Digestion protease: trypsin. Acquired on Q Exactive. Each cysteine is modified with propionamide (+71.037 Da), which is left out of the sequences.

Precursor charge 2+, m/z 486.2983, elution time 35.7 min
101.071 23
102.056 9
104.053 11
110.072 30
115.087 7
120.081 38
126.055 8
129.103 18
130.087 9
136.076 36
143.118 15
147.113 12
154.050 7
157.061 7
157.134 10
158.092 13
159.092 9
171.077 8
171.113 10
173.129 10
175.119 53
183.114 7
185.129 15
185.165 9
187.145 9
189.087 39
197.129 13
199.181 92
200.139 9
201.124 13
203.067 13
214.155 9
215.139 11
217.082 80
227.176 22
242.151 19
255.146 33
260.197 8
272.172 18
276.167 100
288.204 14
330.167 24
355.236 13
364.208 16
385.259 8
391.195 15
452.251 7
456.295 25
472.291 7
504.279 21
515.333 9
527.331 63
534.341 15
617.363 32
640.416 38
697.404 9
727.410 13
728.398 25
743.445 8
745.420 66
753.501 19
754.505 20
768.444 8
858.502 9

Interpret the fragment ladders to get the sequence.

Precursor m/z = 486.2983, charge = 2+, neutral mass = 970.582 Da.

In the y series, reading runs from the C-terminus and begins at water plus a proton (19.018):
y1 175.119: +156.101 = R
y2 276.167: +101.048 = T
y3 391.195: +115.028 = D
y4 504.279: +113.084 = L/I
y5 617.363: +113.084 = L/I
y6 745.420: +128.057 = Q
y7 858.502: +113.082 = L/I
Gap from the last y ion to MH+: 113.09 = L/I

We read the b series from the N-terminus, starting from a proton (1.007):
b2 227.176: +226.169 = perhaps L/I + L/I
b3 355.236: +128.060 = Q

Peptide: LIQLLDTR | calculated mass: 970.581 Da. These steps cannot tell L from I.

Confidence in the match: 99%
Interpreted peaks:
175.119 y1
276.167 y2
391.195 y3
504.279 y4
617.363 y5
745.420 y6
858.502 y7
227.176 b2
355.236 b3
158.092 y1-NH3
727.410 y6-H2O
728.398 y6-NH3
364.208 y6-H2O 2+
199.181 a2
330.167 internal-LDT
101.071 imm. Q